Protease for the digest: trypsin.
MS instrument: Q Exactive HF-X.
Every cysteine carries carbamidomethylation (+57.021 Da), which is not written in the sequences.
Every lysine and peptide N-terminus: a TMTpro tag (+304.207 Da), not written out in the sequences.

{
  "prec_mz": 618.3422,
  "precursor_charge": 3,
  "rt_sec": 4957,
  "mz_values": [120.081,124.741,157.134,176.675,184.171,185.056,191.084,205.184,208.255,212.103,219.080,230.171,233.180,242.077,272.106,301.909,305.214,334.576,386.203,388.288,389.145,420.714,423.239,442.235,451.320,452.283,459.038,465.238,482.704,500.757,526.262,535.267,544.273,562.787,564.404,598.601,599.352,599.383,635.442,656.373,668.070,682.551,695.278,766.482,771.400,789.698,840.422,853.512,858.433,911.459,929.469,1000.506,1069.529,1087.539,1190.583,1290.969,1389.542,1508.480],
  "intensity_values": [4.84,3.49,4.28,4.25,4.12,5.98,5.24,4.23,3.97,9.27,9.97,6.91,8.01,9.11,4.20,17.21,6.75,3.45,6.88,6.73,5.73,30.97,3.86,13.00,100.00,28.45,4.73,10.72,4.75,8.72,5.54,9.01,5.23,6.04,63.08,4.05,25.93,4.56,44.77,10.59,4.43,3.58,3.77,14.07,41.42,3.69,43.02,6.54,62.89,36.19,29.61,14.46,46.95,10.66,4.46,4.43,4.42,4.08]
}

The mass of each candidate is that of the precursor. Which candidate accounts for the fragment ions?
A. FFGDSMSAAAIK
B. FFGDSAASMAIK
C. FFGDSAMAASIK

Option B. b and y ion matches: 8 for A, 13 for B and 8 for C.

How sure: firm
Peak assignments:
mz,ion
120.081,immonium F
191.084,internal-SM-CO
219.080,internal-SM
305.214,tag ion
451.320,y1
452.283,b1
564.404,y2
599.352,b2
635.442,y3
656.373,b3
766.482,y4
771.400,b4
840.422,b5-H2O
853.512,y5
858.433,b5
911.459,b6-H2O
929.469,b6
1000.506,b7
1069.529,b8-H2O
1087.539,b8